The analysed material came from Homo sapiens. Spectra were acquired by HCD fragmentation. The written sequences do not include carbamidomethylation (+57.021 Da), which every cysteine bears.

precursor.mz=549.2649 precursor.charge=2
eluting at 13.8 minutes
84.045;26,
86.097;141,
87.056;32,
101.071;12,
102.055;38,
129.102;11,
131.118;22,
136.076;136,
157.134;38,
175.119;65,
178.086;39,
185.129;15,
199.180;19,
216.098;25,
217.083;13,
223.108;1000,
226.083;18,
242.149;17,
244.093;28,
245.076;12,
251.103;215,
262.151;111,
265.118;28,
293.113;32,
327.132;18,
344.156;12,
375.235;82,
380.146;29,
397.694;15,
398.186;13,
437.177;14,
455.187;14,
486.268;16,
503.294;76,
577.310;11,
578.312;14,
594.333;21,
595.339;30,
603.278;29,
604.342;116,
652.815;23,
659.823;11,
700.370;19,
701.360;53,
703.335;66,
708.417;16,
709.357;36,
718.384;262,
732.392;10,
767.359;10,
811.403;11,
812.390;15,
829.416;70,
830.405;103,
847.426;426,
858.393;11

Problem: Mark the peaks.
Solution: 175.119 -> y1 | 262.151 -> y2 | 375.235 -> y3 | 503.294 -> y4 | 604.342 -> y5 | 718.384 -> y6 | 847.426 -> y7 | 251.103 -> b2 | 380.146 -> b3 | 486.268 -> y4-NH3 | 700.370 -> y6-H2O | 701.360 -> y6-NH3 | 829.416 -> y7-H2O | 830.405 -> y7-NH3 | 223.108 -> a2 | 216.098 -> internal NT | 226.083 -> internal EN-H2O | 242.149 -> internal QI | 244.093 -> internal EN | 265.118 -> internal YE-CO | 293.113 -> internal YE | 344.156 -> internal NTQ | 84.045 -> imm(E-H2O) | 86.097 -> imm(L/I) | 87.056 -> imm(N) | 101.071 -> imm(Q) | 102.055 -> imm(E) | 136.076 -> imm(Y)

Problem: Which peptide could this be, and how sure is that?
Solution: SYENTQISR
Conf.: 0.99

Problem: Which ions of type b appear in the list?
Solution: b2 and b3.

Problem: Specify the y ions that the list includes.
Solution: y1, y2, y3, y4, y5, y6 and y7.

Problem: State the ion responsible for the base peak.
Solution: Ion: a2. m/z: 223.108. Corresponds to the first 2 residues (SY), charge 1+, minus CO.